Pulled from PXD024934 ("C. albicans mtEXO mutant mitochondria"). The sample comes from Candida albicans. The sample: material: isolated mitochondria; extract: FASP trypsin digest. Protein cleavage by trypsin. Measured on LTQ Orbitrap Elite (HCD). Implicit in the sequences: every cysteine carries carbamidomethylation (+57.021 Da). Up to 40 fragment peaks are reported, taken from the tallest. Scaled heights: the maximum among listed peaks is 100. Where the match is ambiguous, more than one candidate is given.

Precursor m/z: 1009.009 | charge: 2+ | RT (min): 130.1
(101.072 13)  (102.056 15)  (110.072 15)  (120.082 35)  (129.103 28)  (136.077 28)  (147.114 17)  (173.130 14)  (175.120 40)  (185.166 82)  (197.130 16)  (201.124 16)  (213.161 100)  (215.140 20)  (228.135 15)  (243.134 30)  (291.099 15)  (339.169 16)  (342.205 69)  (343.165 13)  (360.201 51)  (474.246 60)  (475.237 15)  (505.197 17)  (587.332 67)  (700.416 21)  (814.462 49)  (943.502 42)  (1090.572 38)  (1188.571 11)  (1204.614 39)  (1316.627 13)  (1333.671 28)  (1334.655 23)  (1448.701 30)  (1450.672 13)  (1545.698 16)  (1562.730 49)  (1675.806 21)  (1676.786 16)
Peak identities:
175.120  y1 +R
360.201  y3 +GQ
474.246  y4 +N
587.332  y5 +L
700.416  y6 +I
814.462  y7 +N
943.502  y8 +E
1090.572  y9 +F
1204.614  y10 +N
1333.671  y11 +E
1562.730  y13 +ND
1675.806  y14 +L
213.161  b2 +VL
342.205  b3 +E
1316.627  y11-NH3
1545.698  y13-NH3
185.166  a2
215.140  internal LE-CO
228.135  internal LN
243.134  internal LE
343.165  internal LND
101.072  immonium Q
102.056  immonium E
120.082  immonium F
Interpretation: VLELNDENFENILNGQR
Posterior probability: 99%
Theoretical neutral mass: 2015.9912 Da
Backbone bonds with an ion: 13 of 16
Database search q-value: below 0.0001
Taxon: Candida albicans
Neutral mass: 2016.003 Da